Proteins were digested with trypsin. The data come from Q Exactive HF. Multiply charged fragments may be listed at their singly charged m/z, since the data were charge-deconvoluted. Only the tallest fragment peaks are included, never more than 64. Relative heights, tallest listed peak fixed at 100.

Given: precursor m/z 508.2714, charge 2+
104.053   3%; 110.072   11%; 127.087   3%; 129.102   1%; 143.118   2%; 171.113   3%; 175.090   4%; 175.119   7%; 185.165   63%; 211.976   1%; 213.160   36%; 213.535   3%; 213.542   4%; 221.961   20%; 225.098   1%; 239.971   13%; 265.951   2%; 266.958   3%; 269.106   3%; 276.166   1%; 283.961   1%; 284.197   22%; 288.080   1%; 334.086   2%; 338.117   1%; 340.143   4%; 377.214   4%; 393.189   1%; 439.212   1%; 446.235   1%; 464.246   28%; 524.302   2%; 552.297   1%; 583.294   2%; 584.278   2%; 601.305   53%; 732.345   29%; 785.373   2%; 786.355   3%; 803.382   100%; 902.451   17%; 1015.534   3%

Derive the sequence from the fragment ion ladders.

The precursor ion (m/z 508.2714, charge 2+) has a neutral mass of 1014.528 Da.

Starting from water plus a proton (19.018), the y series reads from the C-terminus:
y1 175.119: +156.101 = R
y2 276.166: +101.047 = T
y3 377.214: +101.048 = T
y4 464.246: +87.032 = S
y5 601.305: +137.059 = H
y6 732.345: +131.040 = M
y7 803.382: +71.037 = A
y8 902.451: +99.069 = V
Interval from the last y ion to the full peptide (MH+): 113.08 = L/I

b ladder (N-terminus first), start = proton (1.007):
b2 213.160: +212.153 = a gap that fits L/I + V (order open)
b3 284.197: +71.037 = A
b5 552.297: +268.100 = a gap that fits H + M (order open)

The matched sequence, IVAMHSTTR, has a theoretical mass of 1014.528 Da. Caveat: nothing in these steps tells L from I.

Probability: 99%
Annotated peaks:
104.053,imm M
110.072,imm H
143.118,int VA-CO
171.113,int VA
175.119,y1
185.165,a2
213.160,b2
225.098,int HS
269.106,int MH
276.166,y2
284.197,b3
340.143,int AMH
377.214,y3
393.189,y7-H2O^2
439.212,int VAMH
446.235,y4-H2O
464.246,y4
524.302,a5
552.297,b5
583.294,y5-H2O
584.278,y5-NH3
601.305,y5
732.345,y6
785.373,y7-H2O
786.355,y7-NH3
803.382,y7
902.451,y8
1015.534,parent